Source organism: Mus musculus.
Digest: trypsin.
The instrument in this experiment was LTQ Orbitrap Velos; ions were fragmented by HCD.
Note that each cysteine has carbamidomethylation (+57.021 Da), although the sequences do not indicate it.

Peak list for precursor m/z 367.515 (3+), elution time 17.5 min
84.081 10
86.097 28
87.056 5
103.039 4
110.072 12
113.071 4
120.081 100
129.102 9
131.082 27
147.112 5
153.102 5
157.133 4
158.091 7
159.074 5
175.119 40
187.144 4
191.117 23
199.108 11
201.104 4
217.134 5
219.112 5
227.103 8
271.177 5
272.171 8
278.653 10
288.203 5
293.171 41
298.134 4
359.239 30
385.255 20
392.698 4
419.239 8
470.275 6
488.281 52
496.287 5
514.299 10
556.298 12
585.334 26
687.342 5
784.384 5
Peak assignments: 120.08 immonium F | 175.12 y1+ | 131.08 a2+ | 556.30 y4+ | 110.07 immonium H | 199.11 int. TP | 278.65 y4++ | 272.17 y2+ | 419.24 y3+ | 158.09 y1-NH3+ | 784.38 y6+ | 687.34 y5+ | 159.07 b2+ | 392.70 y6++
Proposed peptide: SAGTPMHFPR [confident]
Theoretical neutral mass: 1099.5233 Da; Backbone bonds with an ion: 7 of 9; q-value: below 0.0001; Protein: Retinal guanylyl cyclase 1 (Gucy2e, P52785); Residues: 432-441; Organism: Mus musculus; Neutral mass: 1099.523 Da